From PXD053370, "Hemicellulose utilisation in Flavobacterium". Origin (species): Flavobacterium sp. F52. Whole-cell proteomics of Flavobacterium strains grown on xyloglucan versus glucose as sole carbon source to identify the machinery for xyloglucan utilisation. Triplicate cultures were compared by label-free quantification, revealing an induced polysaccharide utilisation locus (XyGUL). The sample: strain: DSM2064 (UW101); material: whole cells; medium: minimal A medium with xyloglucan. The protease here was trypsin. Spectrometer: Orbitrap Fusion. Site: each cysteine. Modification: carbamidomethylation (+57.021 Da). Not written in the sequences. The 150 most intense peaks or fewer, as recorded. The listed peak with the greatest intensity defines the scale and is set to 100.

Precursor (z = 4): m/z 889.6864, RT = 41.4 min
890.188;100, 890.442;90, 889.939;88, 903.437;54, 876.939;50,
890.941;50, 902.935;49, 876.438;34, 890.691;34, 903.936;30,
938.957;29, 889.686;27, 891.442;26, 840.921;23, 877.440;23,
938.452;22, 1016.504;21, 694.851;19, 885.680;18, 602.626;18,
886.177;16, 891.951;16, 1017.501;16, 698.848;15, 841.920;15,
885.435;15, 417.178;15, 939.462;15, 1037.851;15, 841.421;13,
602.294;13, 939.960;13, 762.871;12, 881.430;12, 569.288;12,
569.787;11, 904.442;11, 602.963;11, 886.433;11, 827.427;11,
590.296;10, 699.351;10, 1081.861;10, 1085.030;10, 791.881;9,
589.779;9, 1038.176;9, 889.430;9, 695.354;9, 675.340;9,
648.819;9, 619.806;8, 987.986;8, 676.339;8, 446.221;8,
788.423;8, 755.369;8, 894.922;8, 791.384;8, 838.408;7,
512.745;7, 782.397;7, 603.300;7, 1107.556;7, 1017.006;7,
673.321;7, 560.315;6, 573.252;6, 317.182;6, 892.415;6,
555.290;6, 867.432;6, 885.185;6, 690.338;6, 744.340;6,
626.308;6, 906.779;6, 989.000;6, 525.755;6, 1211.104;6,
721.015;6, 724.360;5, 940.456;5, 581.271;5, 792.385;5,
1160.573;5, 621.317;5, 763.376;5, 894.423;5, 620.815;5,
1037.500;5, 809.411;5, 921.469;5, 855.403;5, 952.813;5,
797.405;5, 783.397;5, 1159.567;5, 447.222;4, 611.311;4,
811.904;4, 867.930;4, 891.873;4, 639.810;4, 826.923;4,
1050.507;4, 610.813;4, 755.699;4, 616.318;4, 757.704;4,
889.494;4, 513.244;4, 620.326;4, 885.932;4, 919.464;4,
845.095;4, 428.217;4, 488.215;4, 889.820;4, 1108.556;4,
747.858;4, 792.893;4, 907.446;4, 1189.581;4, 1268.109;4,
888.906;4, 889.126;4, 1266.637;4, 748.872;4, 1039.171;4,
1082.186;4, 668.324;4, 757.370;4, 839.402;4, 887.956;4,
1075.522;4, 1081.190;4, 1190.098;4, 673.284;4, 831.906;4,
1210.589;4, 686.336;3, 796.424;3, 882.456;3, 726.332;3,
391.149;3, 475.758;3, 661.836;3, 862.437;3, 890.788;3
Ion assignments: 317.182 is b3+; 417.178 is PGFD internal; 428.217 is b4-H2O+; 446.221 is b4+; 447.222 is b4+ 13C; 512.745 is b9++; 513.244 is b9++ 13C; 525.755 is y9++; 560.315 is y5+; 569.288 is b10++; 569.787 is b10++ 13C; 581.271 is y10-NH3++; 589.779 is y10++; 602.294 is y16+++; 602.626 is y16+++ 13C; 602.963 is y16+++ 13C2; 603.300 is y16+++ 13C3; 610.813 is b11-H2O++; 611.311 is b11-H2O++ 13C; 619.806 is b11++; 639.810 is b12-NH3++; 675.340 is y6+; 686.336 is y12-NH3++; 690.338 is b13-NH3++; 694.851 is y12++; 695.354 is y12++ 13C; 698.848 is b13++; 699.351 is b13++ 13C; 762.871 is b14++; 763.376 is b14++ 13C; 788.423 is y7+; 791.384 is b15++; 791.881 is b15++ 13C; 792.385 is b15++ 13C2; 792.893 is b15++ 13C3; 831.906 is b16-H2O++; 838.408 is b8+; 840.921 is b16++; 841.421 is b16++ 13C; 841.920 is b16++ 13C2; 867.432 is b17-H2O++; 867.930 is y32++++; 876.438 is b17++; 876.939 is b17++ 13C; 877.440 is b17++ 13C2; 885.185 is parent-H2O++++; 885.435 is parent-NH3++++; 885.680 is parent-NH3++++ 13C; 885.932 is parent-NH3++++ 13C2; 886.177 is parent-NH3++++ 13C3; 889.686 is parent++++; 889.939 is parent++++ 13C; 890.188 is parent++++ 13C2; 890.442 is parent++++ 13C3; 894.423 is y16-NH3++; 894.922 is y16-NH3++ 13C; 902.935 is y16++; 903.437 is y16++ 13C; 903.936 is y16++ 13C2; 904.442 is y16++ 13C3; 906.779 is y25+++; 919.464 is y8+; 938.452 is y17++; 938.957 is y17++ 13C; 939.462 is y17++ 13C2; 939.960 is y17++ 13C3; 987.986 is y18++; 1016.504 is y19++; 1017.006 is y19++ 13C; 1017.501 is y19++ 13C2; 1037.500 is y29+++; 1050.507 is y9+; 1075.522 is b21-H2O++; 1159.567 is y22++; 1160.573 is y10-H2O+; 1189.581 is b23++; 1266.637 is y24++
Sequence: STKEPASHWITGTQGVAPGFDPLQMMIDEAGKR
Reliability: confident
Modifications: none; Formula: C155H243N43O49S2; Calculated mass: 3554.7286 Da; Mass error: -3.4 ppm; Share of listed intensity explained: 70%; Observed mass: 3554.716 Da; Residues whose order the peaks leave open: T2-K3, P5-H8, G12-T13, P18-D21, P22-L23, E29-R33